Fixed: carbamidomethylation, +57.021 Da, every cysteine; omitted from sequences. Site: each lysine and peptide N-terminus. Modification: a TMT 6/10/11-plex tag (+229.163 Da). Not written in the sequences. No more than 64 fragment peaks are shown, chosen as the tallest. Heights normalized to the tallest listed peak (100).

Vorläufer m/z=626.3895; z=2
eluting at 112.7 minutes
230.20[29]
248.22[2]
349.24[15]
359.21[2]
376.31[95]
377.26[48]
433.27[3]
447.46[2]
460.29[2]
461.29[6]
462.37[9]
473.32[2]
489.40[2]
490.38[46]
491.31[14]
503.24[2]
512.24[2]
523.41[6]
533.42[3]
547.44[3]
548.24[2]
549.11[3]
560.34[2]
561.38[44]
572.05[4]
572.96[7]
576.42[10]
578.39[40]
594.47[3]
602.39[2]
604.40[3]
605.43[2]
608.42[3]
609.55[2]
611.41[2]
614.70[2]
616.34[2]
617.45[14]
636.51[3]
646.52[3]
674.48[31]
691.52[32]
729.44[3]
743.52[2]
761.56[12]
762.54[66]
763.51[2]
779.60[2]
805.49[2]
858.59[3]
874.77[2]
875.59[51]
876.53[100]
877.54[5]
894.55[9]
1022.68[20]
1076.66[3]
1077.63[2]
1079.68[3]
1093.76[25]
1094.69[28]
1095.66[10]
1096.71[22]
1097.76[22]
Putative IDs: {"FIALSDK": "high, 99%"}
Formula: C53[13C]8H100N10[15N]2O15
Monoisotopic mass: 1250.7640 Da
Explained intensity: 65%
Backbone bonds with an ion: 6 of 6
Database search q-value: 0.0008
From protein: NAD-dependent protein deacetylase sirtuin-1 (SIRT1, Q96EB6)
Location: 329-335
Neutral mass: 1250.764 Da
Marked peaks: 349.24 a_1, 359.21 y_1-NH3, 376.31 y_1, 462.37 a_2, 490.38 b_2, 491.31 y_2, 533.42 a_3, 560.34 y_3-H2O, 561.38 b_3, 578.39 y_3, 617.45 p-H2O 2+, 646.52 a_4, 674.48 b_4, 691.52 y_4, 743.52 b_5-H2O, 761.56 b_5, 762.54 y_5, 763.51 y_5 M+1, 875.59 y_6, 876.53 b_6, 877.54 b_6 M+1

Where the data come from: The biological source of the sample is Homo sapiens. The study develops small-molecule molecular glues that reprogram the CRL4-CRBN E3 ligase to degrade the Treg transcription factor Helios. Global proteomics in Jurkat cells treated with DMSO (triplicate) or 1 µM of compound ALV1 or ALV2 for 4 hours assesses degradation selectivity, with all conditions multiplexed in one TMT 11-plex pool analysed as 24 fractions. Sample details: run type: fraction series; strain: Jurkat; material: cells; health: T-cell acute lymphoblastic leukemia cell line; time: 4 hours; tmt channels: vehicle (DMSO) x3, ALV1 1 µM, ALV2 1 µM; fraction: 22. For digestion, trypsin was used. Setup: Orbitrap Fusion Lumos, CID. Expect fragment mass errors of up to 0.5 m/z.